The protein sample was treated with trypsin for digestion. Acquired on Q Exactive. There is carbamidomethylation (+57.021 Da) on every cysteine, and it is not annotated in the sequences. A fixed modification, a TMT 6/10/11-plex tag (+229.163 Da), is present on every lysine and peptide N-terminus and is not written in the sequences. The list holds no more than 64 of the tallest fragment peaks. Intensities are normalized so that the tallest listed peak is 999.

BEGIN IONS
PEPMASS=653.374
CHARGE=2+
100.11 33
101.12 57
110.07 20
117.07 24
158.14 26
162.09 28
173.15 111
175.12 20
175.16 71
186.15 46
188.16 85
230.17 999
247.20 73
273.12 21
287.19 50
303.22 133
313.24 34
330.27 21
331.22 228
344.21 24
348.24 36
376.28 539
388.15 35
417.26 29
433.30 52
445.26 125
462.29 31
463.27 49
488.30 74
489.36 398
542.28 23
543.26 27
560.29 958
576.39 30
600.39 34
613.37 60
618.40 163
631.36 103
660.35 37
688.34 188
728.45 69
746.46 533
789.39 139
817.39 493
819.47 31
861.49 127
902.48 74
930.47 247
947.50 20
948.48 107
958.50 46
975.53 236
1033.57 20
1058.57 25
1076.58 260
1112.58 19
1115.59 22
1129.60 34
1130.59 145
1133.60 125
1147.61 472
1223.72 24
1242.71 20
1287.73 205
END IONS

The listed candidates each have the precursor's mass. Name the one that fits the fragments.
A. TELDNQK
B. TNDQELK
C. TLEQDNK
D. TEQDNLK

B, which is TNDQELK.

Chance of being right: 0.99
Peak annotations:
ion	m/z
y1	376.28
y2	489.36
y3	618.40
y4	746.46
y5	861.49
y6	975.53
b1	331.22
b2	445.26
b3	560.29
b4	688.34
b5	817.39
b6	930.47
y3-H2O	600.39
y4-H2O	728.45
y6-NH3	958.50
b3-H2O	542.28
b3-NH3	543.26
a1	303.22
a2	417.26
a4	660.35
a5	789.39
a6	902.48
intact tag	230.17